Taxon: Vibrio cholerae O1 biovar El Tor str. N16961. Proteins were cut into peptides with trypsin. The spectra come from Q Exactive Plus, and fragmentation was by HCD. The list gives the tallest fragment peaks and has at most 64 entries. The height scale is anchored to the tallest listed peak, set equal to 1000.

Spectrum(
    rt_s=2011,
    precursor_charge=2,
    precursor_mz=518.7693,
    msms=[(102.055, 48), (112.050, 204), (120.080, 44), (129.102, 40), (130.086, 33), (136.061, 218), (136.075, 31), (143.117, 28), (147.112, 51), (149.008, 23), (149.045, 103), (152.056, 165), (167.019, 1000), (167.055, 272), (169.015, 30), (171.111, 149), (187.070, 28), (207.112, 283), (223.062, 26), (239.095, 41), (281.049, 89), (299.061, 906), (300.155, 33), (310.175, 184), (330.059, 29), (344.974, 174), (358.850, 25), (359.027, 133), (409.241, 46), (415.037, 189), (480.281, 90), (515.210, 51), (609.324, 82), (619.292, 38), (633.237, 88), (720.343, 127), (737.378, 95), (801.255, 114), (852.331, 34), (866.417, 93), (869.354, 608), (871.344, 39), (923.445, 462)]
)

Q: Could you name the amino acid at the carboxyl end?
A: Lysine, written K.

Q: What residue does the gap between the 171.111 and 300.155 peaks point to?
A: Taking the difference yields 129.044, in agreement with glutamate (E), residue mass 129.043.

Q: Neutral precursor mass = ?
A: (m/z − 1.00728) × 2 = 1035.524 Da.

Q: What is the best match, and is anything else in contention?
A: LGEQEAVYK
Confidence: high

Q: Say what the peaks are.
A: [(923.445, "y8"), (310.175, "y2"), (171.111, "b2"), (720.343, "y6-NH3"), (737.378, "y6"), (866.417, "y7"), (480.281, "y4"), (609.324, "y5"), (147.112, "y1"), (102.055, "imm E"), (409.241, "y3"), (129.102, "y1-H2O"), (130.086, "y1-NH3"), (300.155, "b3"), (136.075, "imm Y"), (143.117, "a2")]